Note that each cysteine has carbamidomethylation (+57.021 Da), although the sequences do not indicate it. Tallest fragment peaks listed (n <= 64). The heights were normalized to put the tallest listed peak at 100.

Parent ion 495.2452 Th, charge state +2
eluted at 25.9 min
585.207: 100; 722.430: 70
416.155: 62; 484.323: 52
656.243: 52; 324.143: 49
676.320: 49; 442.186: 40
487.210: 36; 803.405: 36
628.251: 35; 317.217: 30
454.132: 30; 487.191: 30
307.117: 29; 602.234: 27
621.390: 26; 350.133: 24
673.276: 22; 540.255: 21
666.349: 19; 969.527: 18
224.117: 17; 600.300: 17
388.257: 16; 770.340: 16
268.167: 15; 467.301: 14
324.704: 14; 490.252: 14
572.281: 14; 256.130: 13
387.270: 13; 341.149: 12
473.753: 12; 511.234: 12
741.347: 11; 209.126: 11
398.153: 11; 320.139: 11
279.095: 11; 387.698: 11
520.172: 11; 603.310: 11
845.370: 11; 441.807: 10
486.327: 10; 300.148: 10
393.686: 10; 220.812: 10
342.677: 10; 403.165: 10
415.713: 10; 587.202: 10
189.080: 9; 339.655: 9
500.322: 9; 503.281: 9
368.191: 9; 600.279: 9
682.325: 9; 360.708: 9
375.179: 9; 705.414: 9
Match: WHYDALGK - 99%
Modifications: none
Formula: C47H64N12O12
Theoretical neutral mass: 988.4767 Da
Cleavages seen: 6 of 7
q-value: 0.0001
Order taken from the database: G7-K8
Fragment assignments:
ion	m/z
y3	317.217
b2	324.143
y4	388.257
b6^2+	393.686
b3	487.210
y5	503.281
b4	602.234
y6	666.349
b5	673.276
y7	803.405

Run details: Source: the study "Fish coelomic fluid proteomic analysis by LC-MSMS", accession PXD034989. Digested with trypsin. The mass spectrometer used for acquisition was timsTOF Pro.